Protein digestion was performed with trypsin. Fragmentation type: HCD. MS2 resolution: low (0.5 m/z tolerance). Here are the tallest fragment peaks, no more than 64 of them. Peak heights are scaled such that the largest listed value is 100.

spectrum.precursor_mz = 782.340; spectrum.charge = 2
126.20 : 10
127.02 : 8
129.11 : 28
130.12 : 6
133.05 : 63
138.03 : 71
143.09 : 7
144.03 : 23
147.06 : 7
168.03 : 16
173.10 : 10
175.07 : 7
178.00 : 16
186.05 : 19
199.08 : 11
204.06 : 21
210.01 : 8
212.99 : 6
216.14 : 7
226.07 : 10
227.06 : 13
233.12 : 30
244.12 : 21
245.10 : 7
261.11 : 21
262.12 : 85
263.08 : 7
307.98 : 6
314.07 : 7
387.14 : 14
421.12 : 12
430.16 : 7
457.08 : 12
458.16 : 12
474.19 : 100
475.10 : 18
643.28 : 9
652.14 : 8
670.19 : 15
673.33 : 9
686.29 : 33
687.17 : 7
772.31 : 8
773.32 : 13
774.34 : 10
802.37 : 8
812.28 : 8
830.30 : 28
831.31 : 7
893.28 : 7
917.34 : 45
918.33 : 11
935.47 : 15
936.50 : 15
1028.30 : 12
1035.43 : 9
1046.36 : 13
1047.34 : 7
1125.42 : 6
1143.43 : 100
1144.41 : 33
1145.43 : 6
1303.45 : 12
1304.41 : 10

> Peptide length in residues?
A total of 14 residues.

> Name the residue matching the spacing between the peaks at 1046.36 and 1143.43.
Measured gap 97.07 versus residue mass 97.05: a match to proline (P).

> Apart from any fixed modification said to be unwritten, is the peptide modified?
Yes, the peptide carries carbamidomethylation on C3.

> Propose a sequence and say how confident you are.
LFC[Carbamidomethyl]PESGSPDPDSR
How sure: confident, 99%

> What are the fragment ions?
y1 (175.07); a2 (233.12); y2-H2O or b2-NH3 (244.12); b2 (261.11); y2 (262.12); y7 2+ (387.14); b3 (421.12); y4-NH3 (457.08); y4 (474.19); y4 13C (475.10); y12-H2O 2+ (643.28); y12 2+ (652.14); y6 (686.29); y6 13C (687.17); y8-H2O (812.28); y8 (830.30); y8 13C (831.31); y9 (917.34); y9 13C (918.33); y10-H2O (1028.30); y10 (1046.36); y10 13C (1047.34); y11-H2O (1125.42); y11 (1143.43); y11 13C (1144.41); y12 (1303.45); y12 13C (1304.41)